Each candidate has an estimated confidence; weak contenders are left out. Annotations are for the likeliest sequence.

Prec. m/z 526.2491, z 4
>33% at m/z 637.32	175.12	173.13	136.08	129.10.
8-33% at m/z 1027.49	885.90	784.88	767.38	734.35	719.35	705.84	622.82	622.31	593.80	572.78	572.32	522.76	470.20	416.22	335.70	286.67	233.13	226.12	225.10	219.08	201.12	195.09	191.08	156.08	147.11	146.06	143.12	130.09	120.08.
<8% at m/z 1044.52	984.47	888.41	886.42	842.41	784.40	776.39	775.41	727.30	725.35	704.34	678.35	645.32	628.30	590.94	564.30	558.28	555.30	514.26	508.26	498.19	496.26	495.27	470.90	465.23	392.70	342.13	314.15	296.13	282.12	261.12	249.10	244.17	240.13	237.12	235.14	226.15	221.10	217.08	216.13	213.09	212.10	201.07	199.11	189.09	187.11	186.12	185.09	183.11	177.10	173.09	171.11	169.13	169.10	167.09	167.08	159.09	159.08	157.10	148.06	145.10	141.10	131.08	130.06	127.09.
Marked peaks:
- 175.12: y1
- 416.22: y4
- 572.32: y5
- 286.67: y5^2+
- 784.40: y7
- 392.70: y7^2+
- 1044.52: y9
- 522.76: y9^2+
- 558.28: y10^2+
- 593.80: y11^2+
- 637.32: y12^2+
- 705.84: y13^2+
- 470.90: y13^3+
- 784.88: y15^2+
- 885.90: y17^2+
- 590.94: y17^3+
- 219.08: b2
- 555.30: y5-NH3
- 767.38: y7-NH3
- 465.23: y8-H2O^2+
- 1027.49: y9-NH3
- 725.35: y14-H2O^2+
- 201.07: b2-H2O
- 314.15: b3-H2O
- 191.08: a2
- 240.13: int(AAP)
- 282.12: int(GHS)
- 296.13: int(TGH)
- 136.08: imm Y
Sequences that fit: {"MSLSDTGHSAAPYPDRPGSR": "very strong, 99%"}
Modifications: none; Chemical formula: C87H136N28O31S; Monoisotopic mass: 2100.9647 Da; Precursor error: +1.2 ppm; Bonds covered: 12 of 19; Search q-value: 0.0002; Residues the ladder does not order: M1-S2, S4-D5, T6-G7, P12-Y13, P14-D15, P17-S19

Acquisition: The sample was digested using trypsin. The instrument was Q Exactive HF.